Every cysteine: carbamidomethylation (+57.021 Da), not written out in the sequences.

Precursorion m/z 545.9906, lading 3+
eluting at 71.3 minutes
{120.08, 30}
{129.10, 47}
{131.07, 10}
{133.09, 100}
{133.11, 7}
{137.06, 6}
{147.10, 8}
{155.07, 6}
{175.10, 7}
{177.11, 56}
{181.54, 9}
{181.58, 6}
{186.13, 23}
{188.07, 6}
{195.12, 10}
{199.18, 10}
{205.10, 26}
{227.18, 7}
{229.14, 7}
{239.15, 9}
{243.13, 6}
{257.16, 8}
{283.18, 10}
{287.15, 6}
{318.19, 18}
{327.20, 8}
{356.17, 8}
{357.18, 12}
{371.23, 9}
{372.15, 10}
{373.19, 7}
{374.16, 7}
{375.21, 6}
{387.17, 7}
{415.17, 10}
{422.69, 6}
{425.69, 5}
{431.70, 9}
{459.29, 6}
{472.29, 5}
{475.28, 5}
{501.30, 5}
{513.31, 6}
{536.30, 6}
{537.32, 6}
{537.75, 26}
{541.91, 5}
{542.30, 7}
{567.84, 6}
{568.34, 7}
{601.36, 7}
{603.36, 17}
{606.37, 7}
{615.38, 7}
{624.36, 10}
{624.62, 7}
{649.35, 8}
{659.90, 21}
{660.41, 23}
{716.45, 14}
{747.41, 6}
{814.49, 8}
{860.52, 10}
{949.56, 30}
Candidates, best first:
* GFLLAGKPVFKFQLA (strong, 90%)
Modifications: none
Chemical formula: C82H126N18O17
Mass error: -3.0 ppm
Explained intensity: 28%
Bond coverage: 6 of 14
Protein match: Secretoglobin family 1D member 1 (SCGB1D1, O95968)
Organism: Homo sapiens
Precursor neutral mass: 1634.950 Da
Interpreted peaks: 120.08 = immonium F; 205.10 = b2; 257.16 = internal AGK; 283.18 = internal GKP; 318.19 = b3; 472.29 = internal KPVF; 475.28 = y8++; 567.84 = y10++; 568.34 = y10++ M+1; 603.36 = y11++; 606.37 = y5; 659.90 = y12++; 660.41 = y12++ M+1; 716.45 = y13++; 949.56 = y8

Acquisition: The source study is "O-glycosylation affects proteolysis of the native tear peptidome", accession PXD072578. The sample was taken from Homo sapiens. Tear proteins reduced (DTT) and alkylated (IAA), passed through 10 kDa filter; filtrate peptides desalted on Strata-X SPE; nanoLC on Ultimate3000 with Orbitrap Eclipse, HCD-product-dependent ETD/EThcD; Byonic search. Conditions of this sample: material: tear fluid; extract: endogenous peptides (10 kDa filtrate). Data were acquired on peptides that had not been treated with a protease. Spectra from Orbitrap Eclipse, fragmentation method HCD.